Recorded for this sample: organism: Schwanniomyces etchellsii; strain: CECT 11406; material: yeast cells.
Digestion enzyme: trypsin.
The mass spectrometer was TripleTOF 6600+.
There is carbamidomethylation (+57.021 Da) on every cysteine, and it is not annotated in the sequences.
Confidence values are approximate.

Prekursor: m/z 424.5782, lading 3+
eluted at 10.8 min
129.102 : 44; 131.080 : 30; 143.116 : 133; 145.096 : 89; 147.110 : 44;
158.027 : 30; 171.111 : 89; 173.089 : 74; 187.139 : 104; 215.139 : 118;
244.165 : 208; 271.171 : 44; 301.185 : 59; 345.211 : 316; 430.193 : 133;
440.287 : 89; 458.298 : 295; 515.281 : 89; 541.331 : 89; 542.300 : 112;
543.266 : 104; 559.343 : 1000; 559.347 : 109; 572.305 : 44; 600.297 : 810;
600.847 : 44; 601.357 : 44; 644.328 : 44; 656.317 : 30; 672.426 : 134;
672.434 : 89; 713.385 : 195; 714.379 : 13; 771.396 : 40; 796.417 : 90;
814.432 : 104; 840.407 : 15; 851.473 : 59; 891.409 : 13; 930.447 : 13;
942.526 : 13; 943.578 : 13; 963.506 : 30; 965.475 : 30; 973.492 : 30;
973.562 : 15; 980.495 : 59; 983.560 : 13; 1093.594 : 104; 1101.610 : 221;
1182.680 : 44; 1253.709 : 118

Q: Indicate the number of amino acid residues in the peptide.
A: Residue count: 12.

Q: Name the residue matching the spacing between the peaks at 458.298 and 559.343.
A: The distance between the peaks is 101.045, which fits the residue mass of threonine (T), 101.048.

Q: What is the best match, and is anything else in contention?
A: AVKDGEITITPK
Estimated confidence: 99%

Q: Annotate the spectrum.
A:
129.102,y1-H2O
143.116,a2
147.110,y1
171.111,b2
215.139,int IT
244.165,y2
271.171,y5-H2O^2+
345.211,y3
430.193,int KDGE
440.287,y4-H2O
458.298,y4
541.331,y5-H2O
542.300,y10-H2O^2+
559.343,y5
572.305,a6
600.297,b6
600.847,y11^2+
672.426,y6
713.385,b7
796.417,b8-H2O
814.432,b8
1101.610,y10
1182.680,y11-H2O

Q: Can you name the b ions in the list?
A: b2, b6, b7 and b8.

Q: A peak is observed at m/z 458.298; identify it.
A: It is y4 at m/z 458.298: the last 4 residues (ITPK), charge 1+.

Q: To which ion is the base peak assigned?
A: m/z 559.343 represents y5, namely the last 5 residues (TITPK), charge 1+.

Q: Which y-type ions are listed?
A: y1, y2, y3, y4, y5, y6, y10 and y11.